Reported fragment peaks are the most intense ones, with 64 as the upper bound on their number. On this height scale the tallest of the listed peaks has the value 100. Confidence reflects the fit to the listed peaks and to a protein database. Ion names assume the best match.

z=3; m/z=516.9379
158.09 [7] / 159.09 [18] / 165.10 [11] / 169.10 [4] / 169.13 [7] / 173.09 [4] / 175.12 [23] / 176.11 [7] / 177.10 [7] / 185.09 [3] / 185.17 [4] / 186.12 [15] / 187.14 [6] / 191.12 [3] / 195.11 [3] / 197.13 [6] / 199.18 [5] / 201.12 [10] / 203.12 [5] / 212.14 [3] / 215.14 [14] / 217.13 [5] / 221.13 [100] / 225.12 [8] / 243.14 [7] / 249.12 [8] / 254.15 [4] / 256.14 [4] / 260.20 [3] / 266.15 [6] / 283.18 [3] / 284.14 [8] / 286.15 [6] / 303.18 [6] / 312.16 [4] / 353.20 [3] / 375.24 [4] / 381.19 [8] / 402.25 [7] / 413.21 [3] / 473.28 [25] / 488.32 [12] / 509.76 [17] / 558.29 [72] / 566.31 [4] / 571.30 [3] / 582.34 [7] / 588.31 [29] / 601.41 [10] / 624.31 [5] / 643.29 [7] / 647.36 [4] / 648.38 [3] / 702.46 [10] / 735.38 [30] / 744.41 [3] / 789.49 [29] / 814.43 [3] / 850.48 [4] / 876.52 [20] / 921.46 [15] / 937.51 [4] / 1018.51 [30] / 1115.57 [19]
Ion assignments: 158.09 -> y1-NH3 | 159.09 -> imm. W | 175.12 -> y1 | 186.12 -> int(GK) | 195.11 -> int(PP) | 221.13 -> a2 | 249.12 -> b2 | 266.15 -> b5²⁺ | 283.18 -> int(GKP) | 286.15 -> y2-NH3 | 303.18 -> y2 | 381.19 -> int(PPW) | 402.25 -> y3 | 473.28 -> y4 | 509.76 -> y8²⁺ | 558.29 -> y9²⁺ | 588.31 -> y5 | 643.29 -> int(PPWFD) | 735.38 -> y6 | 814.43 -> b7 | 921.46 -> y7 | 1018.51 -> y8 | 1115.57 -> y9
Potential peptides:
- TFGKPPWFDAVQR (almost certain, 99%)
Molecular formula: C74H105N19O18
Explained intensity: 63%
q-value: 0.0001
Observed mass: 1547.792 Da

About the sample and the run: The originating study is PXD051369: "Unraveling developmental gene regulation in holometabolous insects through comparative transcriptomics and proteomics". The sample originates from Bombyx mori. Sample details: material: whole animal; time: egg, freshly laid (white); stage: egg. Proteolysis: trypsin. Instrument: Orbitrap Exploris 480 (fragmentation by HCD).